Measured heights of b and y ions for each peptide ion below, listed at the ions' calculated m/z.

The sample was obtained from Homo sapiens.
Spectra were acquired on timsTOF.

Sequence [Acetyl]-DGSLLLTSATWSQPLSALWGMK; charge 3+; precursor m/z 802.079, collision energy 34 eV
```
528.266 38 [b(5)]
609.321 42 [y(11)++]
641.350 38 [b(6)]
702.361 62 [y(12)++]
792.407 100 [y(7)]
882.443 42 [y(16)++]
938.985 36 [y(17)++]
995.527 30 [y(18)++]
```

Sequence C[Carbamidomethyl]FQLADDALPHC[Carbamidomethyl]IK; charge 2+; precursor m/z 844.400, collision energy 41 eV
```
308.106 49 [b(2)]
420.228 100 [y(3)]
436.165 39 [b(3)]
549.249 42 [b(4)]
557.286 62 [y(4)]
620.286 67 [b(5)]
654.339 89 [y(5)]
735.313 49 [b(6)]
767.423 51 [y(6)]
838.460 54 [y(7)]
850.340 31 [b(7)]
921.377 70 [b(8)]
953.487 53 [y(8)]
1034.461 46 [b(9)]
1068.514 54 [y(9)]
1139.551 46 [y(10)]
1252.635 37 [y(11)]
1380.694 24 [y(12)]
```

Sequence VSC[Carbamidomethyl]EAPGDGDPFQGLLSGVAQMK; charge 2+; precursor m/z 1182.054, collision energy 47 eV
```
406.212 78 [y(3)]
476.181 45 [b(4)]
477.249 100 [y(4)]
547.218 74 [b(5)]
576.317 69 [y(5)]
633.339 65 [y(6)]
644.271 47 [b(6)]
701.292 69 [b(7)]
720.371 92 [y(7)]
816.319 53 [b(8)]
833.455 61 [y(8)]
873.341 57 [b(9)]
988.368 40 [b(10)]
1003.560 31 [y(10)]
1131.619 46 [y(11)]
1232.489 27 [b(12)]
1375.740 24 [y(13)]
1530.653 39 [b(15)]
1547.789 72 [y(15)]
```